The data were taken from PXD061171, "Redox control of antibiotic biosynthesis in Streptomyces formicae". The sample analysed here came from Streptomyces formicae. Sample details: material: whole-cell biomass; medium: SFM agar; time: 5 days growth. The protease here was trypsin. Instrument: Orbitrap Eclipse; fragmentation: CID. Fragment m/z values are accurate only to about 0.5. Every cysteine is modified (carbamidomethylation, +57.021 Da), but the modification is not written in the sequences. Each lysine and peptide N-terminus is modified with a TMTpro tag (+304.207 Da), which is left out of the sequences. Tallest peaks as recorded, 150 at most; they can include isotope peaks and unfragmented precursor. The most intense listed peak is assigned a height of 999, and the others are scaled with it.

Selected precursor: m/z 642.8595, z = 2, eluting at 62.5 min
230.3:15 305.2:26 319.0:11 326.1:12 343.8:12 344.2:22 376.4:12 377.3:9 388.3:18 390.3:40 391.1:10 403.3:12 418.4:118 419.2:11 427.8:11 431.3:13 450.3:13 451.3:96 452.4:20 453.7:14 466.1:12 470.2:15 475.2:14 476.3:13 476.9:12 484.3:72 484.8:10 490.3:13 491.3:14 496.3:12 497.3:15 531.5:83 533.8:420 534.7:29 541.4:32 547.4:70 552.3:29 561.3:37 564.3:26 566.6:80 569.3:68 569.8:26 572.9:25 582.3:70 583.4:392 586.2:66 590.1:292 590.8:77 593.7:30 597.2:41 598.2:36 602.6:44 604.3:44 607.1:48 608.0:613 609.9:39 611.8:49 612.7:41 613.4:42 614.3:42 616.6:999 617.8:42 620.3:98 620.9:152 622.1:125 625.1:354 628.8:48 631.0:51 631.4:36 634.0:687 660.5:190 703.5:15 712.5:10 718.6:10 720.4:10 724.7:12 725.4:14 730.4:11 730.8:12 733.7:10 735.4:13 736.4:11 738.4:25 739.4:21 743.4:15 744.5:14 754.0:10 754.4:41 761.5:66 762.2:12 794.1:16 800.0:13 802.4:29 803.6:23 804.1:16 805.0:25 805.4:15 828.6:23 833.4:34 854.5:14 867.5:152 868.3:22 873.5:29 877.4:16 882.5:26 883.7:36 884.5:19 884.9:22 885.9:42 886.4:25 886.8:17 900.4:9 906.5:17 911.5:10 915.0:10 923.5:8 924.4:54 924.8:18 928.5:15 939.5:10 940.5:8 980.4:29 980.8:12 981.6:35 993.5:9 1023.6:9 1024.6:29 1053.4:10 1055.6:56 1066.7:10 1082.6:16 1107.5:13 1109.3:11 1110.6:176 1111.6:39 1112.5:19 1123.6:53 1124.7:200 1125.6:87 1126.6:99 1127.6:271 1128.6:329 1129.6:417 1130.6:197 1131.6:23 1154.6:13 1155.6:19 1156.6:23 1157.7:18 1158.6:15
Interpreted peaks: y5 = 625.1; y6 = 754.4; y7 = 867.5; b1 = 418.4; b2 = 531.5; b3 = 660.5; b4 = 761.5; b6 = 981.6; b7 = 1110.6; y3-NH3 = 344.2; a1 = 390.3; prec-H2O^2 = 634.0; b1 M+1 = 419.2; y7 M+1 = 868.3; b7 M+1 = 1111.6
Sequences that fit: {"LIETYGER": "high, 99%"}
PTMs: only the fixed ones; Formula: C51[13C]7H94N12[15N]2O18; Calculated mass: 1283.7046 Da; Matched intensity: 21%; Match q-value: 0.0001; Precursor neutral mass: 1283.704 Da